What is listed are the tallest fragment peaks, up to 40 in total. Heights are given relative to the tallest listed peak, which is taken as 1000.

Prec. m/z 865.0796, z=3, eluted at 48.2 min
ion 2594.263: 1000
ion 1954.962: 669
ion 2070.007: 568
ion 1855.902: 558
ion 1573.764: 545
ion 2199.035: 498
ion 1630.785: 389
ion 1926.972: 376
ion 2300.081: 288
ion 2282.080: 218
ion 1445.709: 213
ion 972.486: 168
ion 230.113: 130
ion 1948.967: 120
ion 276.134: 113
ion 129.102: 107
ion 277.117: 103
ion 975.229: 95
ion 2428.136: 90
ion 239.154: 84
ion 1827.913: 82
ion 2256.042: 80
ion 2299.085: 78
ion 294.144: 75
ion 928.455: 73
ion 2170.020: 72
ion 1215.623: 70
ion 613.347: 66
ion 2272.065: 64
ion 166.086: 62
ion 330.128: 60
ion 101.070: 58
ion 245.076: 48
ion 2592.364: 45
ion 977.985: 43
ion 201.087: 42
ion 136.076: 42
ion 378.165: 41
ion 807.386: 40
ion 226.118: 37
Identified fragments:
* 101.070 = immonium Q
* 166.086 = y1+
* 226.118 = int(PQ)
* 230.113 = int(TQ)
* 245.076 = int(DE)
* 276.134 = y2-H2O+
* 277.117 = y2-NH3+
* 294.144 = y2+
* 378.165 = y3-NH3+
* 807.386 = b15-NH3++
* 928.455 = b17++
* 972.486 = b9+
* 977.985 = b18++
* 1215.623 = b11+
* 1445.709 = b13+
* 1573.764 = b14+
* 1630.785 = b15+
* 1827.913 = a17+
* 1855.902 = b17+
* 1926.972 = a18+
* 1954.962 = b18+
* 2070.007 = b19+
* 2199.035 = b20+
* 2282.080 = b21-H2O+
* 2300.081 = b21+
* 2428.136 = b22+
Likeliest peptide: SRVVGNPFDSRTEQGPQVDETQF
Probability: 99%
Modified residues: none
Theoretical neutral mass: 2592.2205 Da
Intensity explained: 74%
Backbone bonds with an ion: 11 of 22
Order taken from the database: S1-D9, S10-R11, T12-E13, P16-Q17

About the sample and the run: Origin (species): Mus musculus. Enzyme field: none; sample not digested. Instrument used: Q Exactive.